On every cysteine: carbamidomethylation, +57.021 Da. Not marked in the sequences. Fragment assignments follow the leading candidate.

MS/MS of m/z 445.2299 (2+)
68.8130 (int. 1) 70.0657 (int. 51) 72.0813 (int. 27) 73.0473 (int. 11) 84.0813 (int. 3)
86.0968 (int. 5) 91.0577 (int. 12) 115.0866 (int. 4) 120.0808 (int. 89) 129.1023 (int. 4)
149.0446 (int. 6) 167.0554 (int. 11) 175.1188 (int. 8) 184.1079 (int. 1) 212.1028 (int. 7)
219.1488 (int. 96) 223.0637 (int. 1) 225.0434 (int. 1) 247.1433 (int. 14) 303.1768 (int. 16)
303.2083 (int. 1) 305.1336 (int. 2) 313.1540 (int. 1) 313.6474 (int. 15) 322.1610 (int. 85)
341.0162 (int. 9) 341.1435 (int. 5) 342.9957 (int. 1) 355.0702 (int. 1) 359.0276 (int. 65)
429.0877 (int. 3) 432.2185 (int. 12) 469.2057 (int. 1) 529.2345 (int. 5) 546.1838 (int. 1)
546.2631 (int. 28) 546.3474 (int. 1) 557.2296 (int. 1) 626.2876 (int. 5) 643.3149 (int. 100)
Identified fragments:
175.1188	y1 +R
303.1768	y2 +Q
432.2185	y3 +E
546.2631	y4 +N
643.3149	y5 +P
322.1610	y5²⁺
247.1433	b2 +FV
529.2345	y4-NH3
626.2876	y5-NH3
313.1540	y5-H2O²⁺
313.6474	y5-NH3²⁺
219.1488	a2
184.1079	internal-PN-CO
212.1028	internal-PN
341.1435	internal-PNE
469.2057	internal-PNEQ
70.0657	immonium P
72.0813	immonium V
120.0808	immonium F
Match: FVPNEQR (99%)
PTMs: none | Elemental formula: C39H60N12O12 | Monoisotopic mass: 888.4454 Da | Backbone bonds with an ion: 5 of 6 | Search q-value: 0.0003 | Source protein: Large ribosomal subunit protein eL6 (RpL6, Q9V9W3) | Protein positions: 211-217 | Residues the ladder does not order: F1-V2

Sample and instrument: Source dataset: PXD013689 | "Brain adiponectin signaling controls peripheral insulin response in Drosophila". Sampled organism(s): Drosophila melanogaster. Co-immunoprecipitation mass spectrometry was used to find endogenous interactors of the Drosophila adiponectin receptor (AdipoR). Myc-tagged AdipoR was pulled down with anti-Myc beads from larvae that express it ubiquitously. Wild-type larvae and larvae expressing an unrelated Myc-tagged seven-pass membrane protein (Smo-myc) served as negative controls, and co-expression with human adiponectin served as a positive control, each in triplicate. Conditions of this sample: material: whole larvae lysate; extract: anti-Myc immunoprecipitation. Proteins were cut into peptides with trypsin. These spectra were measured on Q Exactive.